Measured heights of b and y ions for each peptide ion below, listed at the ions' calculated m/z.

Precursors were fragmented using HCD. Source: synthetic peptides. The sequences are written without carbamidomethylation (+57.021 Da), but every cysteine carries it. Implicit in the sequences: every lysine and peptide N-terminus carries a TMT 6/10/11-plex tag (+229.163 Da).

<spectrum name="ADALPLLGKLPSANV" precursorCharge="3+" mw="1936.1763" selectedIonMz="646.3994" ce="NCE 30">
<peak_mz>232.13 303.17 416.23 487.25 564.35 600.36 669.43 725.97 810.49 818.02 853.53 910.56 957.59 1014.61 1127.70</peak_mz>
<int>8 4 3 41 4 58 55 100 28 6 10 5 4 18 7</int>
<ion>"y2" "y3" "b2" "y5" "y9^2" "b4" "b9^2" "b10^2" "b6" "b12^2" "b13^2" "b14^2" "y7" "y8" "y9"</ion>
</spectrum>

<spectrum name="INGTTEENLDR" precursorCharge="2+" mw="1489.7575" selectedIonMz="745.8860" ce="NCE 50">
<peak_mz>175.12 290.15 343.25 403.23 457.30 514.32 517.27 615.37 646.32 716.41 775.36 845.46 876.41 974.50</peak_mz>
<int>100 8 26 5 16 14 10 13 6 8 1 7 2 3</int>
<ion>"y1" "y2" "b1" "y3" "b2" "b3" "y4" "b4" "y5" "b5" "y6" "b6" "y7" "b7"</ion>
</spectrum>

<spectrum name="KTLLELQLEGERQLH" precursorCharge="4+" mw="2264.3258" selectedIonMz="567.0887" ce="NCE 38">
<peak_mz>156.08 269.16 277.16 294.22 344.74 370.20 401.28 434.72 457.83 491.26 522.35 553.32 578.89 623.71 642.92 666.40 682.36 699.46 704.09 739.38 763.98 857.01 868.43 914.64 981.51 999.09 1043.69 1109.57 1156.77</peak_mz>
<int>38 3 1 3 6 3 23 1 27 1 100 3 33 13 25 10 2 3 3 15 2 1 11 1 7 1 2 1 2</int>
<ion>"y1" "y2" "y4^2" "b1^2" "b2^2" "y6^2" "b3^2" "y7^2" "b4^2" "y8^2" "b5^2" "y4" "b6^2" "b12^3" "b7^2" "b13^3" "y5" "b8^2" "b14^3" "y6" "b9^2" "b11^2" "y7" "b4" "y8" "b13^2" "b5" "y9" "b6"</ion>
</spectrum>

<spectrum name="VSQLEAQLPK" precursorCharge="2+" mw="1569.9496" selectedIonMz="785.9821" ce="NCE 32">
<peak_mz>329.24 376.28 416.27 473.33 544.33 586.41 657.41 714.47 785.51 857.49 914.55 985.55 1027.63 1098.64 1155.69 1242.73</peak_mz>
<int>24 9 10 100 19 16 15 8 43 18 12 38 7 31 3 12</int>
<ion>"b1" "y1" "b2" "y2" "b3" "y3" "b4" "y4" "y5" "b6" "y6" "b7" "y7" "b8" "y8" "y9"</ion>
</spectrum>

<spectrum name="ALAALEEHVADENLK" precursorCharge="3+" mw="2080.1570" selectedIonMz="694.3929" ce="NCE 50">
<peak_mz>301.21 302.21 376.28 414.29 485.33 489.36 532.80 556.37 603.40 669.45 732.45 798.49 847.47 918.51 927.53</peak_mz>
<int>41 4 20 45 75 7 1 100 4 39 3 33 2 2 12</int>
<ion>"b1" "y3^2" "y1" "b2" "b3" "y2" "b8^2" "b4" "y3" "b5" "y4" "b6" "y5" "y6" "b7"</ion>
</spectrum>

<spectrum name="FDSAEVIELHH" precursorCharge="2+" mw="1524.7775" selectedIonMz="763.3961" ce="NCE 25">
<peak_mz>156.08 293.14 377.24 406.22 492.27 535.26 579.30 648.35 650.33 685.86 747.41 779.38 878.45 947.49 991.53 1034.53 1120.57 1149.55 1233.66 1370.72</peak_mz>
<int>77 40 4 22 16 8 2 5 4 100 4 22 34 1 18 6 55 1 66 19</int>
<ion>"y1" "y2" "b1" "y3" "b2" "y4" "b3" "y5" "b4" "b10^2" "y6" "b5" "b6" "y8" "b7" "y9" "b8" "y10" "b9" "b10"</ion>
</spectrum>

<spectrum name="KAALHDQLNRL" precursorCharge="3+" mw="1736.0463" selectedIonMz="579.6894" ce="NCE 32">
<peak_mz>294.22 365.25 421.80 448.24 490.33 547.84 611.87 643.39 725.43 758.42 842.59 895.47</peak_mz>
<int>18 55 27 18 27 100 18 64 9 36 9 18</int>
<ion>"b1^2" "b3^2" "b4^2" "y7^2" "b5^2" "b6^2" "b7^2" "y5" "b9^2" "y6" "b4" "y7"</ion>
</spectrum>

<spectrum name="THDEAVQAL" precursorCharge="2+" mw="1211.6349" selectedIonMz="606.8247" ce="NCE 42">
<peak_mz>132.10 203.14 331.22 356.68 392.20 441.73 468.28 583.30 712.35 783.38 882.45 1010.51</peak_mz>
<int>13 6 7 100 91 4 14 26 29 41 12 1</int>
<ion>"y1" "y2" "b1" "b4^2" "b5^2" "b6^2" "b2" "b3" "b4" "b5" "b6" "b7"</ion>
</spectrum>

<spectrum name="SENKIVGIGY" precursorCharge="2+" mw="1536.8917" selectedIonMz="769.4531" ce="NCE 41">
<peak_mz>182.08 239.10 317.20 352.19 446.24 515.82 560.29 565.35 593.86 650.41 678.92 917.55 978.62 1030.63 1092.66 1129.70 1186.72 1221.70</peak_mz>
<int>7 11 20 2 31 100 28 69 97 14 8 20 5 22 3 3 7 2</int>
<ion>"y1" "y2" "b1" "y3" "b2" "b5^2" "b3" "b6^2" "b7^2" "b8^2" "b9^2" "b4" "y7" "b5" "y8" "b6" "b7" "y9"</ion>
</spectrum>

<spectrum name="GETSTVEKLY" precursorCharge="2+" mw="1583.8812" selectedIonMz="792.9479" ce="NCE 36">
<peak_mz>182.08 287.19 416.23 517.28 604.31 645.87 652.42 702.41 705.36 781.47 804.43 880.53 933.47 981.58 1068.61 1169.66 1298.70</peak_mz>
<int>7 18 36 21 27 100 42 66 54 42 47 22 79 17 19 25 8</int>
<ion>"y1" "b1" "b2" "b3" "b4" "b8^2" "y3" "b9^2" "b5" "y4" "b6" "y5" "b7" "y6" "y7" "y8" "y9"</ion>
</spectrum>

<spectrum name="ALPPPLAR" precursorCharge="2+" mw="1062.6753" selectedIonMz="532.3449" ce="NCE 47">
<peak_mz>175.12 246.16 277.18 301.21 359.24 414.29 456.29 511.34 553.35 650.40 763.48</peak_mz>
<int>42 6 2 66 1 100 7 5 11 19 3</int>
<ion>"y1" "y2" "y5^2" "b1" "y3" "b2" "y4" "b3" "y5" "y6" "y7"</ion>
</spectrum>

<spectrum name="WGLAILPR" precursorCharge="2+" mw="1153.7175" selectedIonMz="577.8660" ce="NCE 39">
<peak_mz>175.12 272.17 385.26 416.25 473.27 498.34 569.38 586.36 657.39 682.46 739.48 770.48 883.56</peak_mz>
<int>36 43 10 27 18 7 18 36 100 7 45 73 23</int>
<ion>"y1" "y2" "y3" "b1" "b2" "y4" "y5" "b3" "b4" "y6" "y7" "b5" "b6"</ion>
</spectrum>